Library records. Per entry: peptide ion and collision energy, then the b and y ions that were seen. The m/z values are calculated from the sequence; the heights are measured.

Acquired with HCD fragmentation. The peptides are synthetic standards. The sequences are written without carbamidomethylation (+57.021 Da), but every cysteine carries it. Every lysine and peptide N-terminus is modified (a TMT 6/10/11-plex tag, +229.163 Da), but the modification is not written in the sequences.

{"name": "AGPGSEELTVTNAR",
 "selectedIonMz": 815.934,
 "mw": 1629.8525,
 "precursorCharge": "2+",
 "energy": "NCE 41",
 "productMz": [175.119,246.156,301.207,358.229,360.199,455.282,461.247,512.303,560.315,599.335,661.363,728.378,774.447,857.420,903.489,970.504,1032.532,1071.552,1119.564,1170.620,1176.585,1271.668,1273.638,1330.660,1385.711],
 "ab": [89,26,100,66,18,4,24,22,14,25,16,44,27,70,17,22,6,14,6,2,7,1,12,16,2],
 "label": ["y1","y2","b1","b2","y3","b3","y4","b4","y5","b5","y6","b6","y7","b7","y8","b8","y9","b9","y10","b10","y11","b11","y12","y13","b12"]}

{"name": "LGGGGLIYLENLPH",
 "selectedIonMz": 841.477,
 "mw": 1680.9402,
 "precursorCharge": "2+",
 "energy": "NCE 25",
 "productMz": [156.077,253.130,366.214,480.257,609.299,684.424,797.508,960.572,1073.656,1202.698,1316.741,1429.825],
 "ab": [10,100,5,5,2,5,11,9,2,4,5,8],
 "label": ["y1","y2","y3","y4","y5","b6","b7","b8","b9","b10","b11","b12"]}

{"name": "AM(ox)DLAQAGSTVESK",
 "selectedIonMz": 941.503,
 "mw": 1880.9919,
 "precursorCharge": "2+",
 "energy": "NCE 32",
 "productMz": [301.207,376.276,448.243,463.308,563.270,592.350,676.354,691.419,747.391,792.466,875.449,879.498,936.520,946.487,1003.508,1007.557,1090.540,1135.616,1191.588,1206.653,1290.656,1319.737,1419.699,1434.764,1506.731],
 "ab": [44,49,10,100,76,62,31,30,37,26,39,26,97,23,9,83,5,56,7,64,7,84,15,20,6],
 "label": ["b1","y1","b2","y2","b3","y3","b4","y4","b5","y5","b6","y6","y7","b7","b8","y8","b9","y9","b10","y10","b11","y11","b12","y12","b13"]}

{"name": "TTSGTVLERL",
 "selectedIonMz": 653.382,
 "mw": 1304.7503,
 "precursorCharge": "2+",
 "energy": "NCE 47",
 "productMz": [132.102,288.203,331.218,365.727,417.246,432.266,519.298,530.330,576.319,587.835,629.398,677.367,730.446,776.435,787.467,874.499,889.519,975.547,1018.562],
 "ab": [6,37,28,4,13,16,16,5,35,5,4,100,5,39,4,6,9,8,9],
 "label": ["y1","y2","b1","y6++","y3","b2","b3","y4","b4","b9++","y5","b5","y6","b6","y7","y8","b7","y9","b8"]}

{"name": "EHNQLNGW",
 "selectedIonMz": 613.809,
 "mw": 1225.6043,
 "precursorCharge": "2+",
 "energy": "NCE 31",
 "productMz": [205.097,262.119,359.213,369.690,376.162,426.232,483.254,496.272,511.764,610.315,738.373,851.457,965.500,1022.522],
 "ab": [10,8,9,100,5,16,21,25,15,30,38,19,7,5],
 "label": ["y1","y2","b1","b4++","y3","b5++","b6++","b2","b7++","b3","b4","b5","b6","b7"]}

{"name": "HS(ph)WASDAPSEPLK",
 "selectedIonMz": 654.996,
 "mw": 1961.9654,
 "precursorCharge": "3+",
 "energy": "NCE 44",
 "productMz": [293.710,360.657,367.229,376.276,396.176,489.360,497.205,534.227,586.413,622.340,715.455,791.344,802.487,899.540,993.403],
 "ab": [6,7,22,100,4,47,4,2,57,13,3,2,5,2,2],
 "label": ["y3++","b3++","b1","y1","b4++","y2","b6++","b2","y3","y10++","y4","b4","y5","y6","b6"]}

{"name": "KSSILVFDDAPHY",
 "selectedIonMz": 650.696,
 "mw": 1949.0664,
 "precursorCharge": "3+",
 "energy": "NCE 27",
 "productMz": [182.081,294.218,319.140,337.734,381.250,416.193,437.792,487.230,494.334,543.868,602.257,617.402,674.916,717.284,732.429,767.948,816.474,864.352,963.421,1076.505],
 "ab": [3,3,22,2,4,35,9,18,23,32,15,11,45,2,100,100,6,6,3,2],
 "label": ["y1","b1++","y2","b2++","b3++","y3","b4++","y4","b5++","b6++","y5","b7++","b8++","y6","b9++","b10++","b11++","y7","y8","y9"]}